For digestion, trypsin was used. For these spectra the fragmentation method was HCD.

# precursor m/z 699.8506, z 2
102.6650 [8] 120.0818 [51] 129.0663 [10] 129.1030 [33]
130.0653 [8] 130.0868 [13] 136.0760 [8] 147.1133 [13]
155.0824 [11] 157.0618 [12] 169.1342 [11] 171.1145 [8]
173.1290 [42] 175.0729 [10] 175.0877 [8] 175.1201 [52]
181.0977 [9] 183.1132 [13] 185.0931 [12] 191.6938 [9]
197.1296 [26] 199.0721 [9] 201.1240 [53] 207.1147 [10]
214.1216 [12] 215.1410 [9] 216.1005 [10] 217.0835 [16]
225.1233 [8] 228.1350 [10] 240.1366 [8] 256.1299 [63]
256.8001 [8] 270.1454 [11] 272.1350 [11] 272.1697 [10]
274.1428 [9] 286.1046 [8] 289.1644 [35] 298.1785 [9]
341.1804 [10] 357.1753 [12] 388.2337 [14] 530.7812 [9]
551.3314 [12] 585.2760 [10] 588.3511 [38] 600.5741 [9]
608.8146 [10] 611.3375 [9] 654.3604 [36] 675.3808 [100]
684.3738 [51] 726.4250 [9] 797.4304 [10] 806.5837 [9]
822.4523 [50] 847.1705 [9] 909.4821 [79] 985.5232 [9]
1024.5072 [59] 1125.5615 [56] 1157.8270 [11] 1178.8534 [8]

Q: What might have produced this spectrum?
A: SSVTDSFSSLVNR (prob. 0.99)

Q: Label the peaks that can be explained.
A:
120.08: Imm-F
157.06: b2-H2O
173.13: internal-VT-CO
175.07: b2
175.12: y1
183.11: internal-VT-H2O
199.07: internal-TD-H2O
201.12: internal-VT
214.12: internal-VN
217.08: internal-TD
256.13: b3-H2O
272.14: y2-NH3
274.14: b3
289.16: y2
357.18: b4-H2O
388.23: y3
588.35: y5
675.38: y6
822.45: y7
909.48: y8
1024.51: y9
1125.56: y10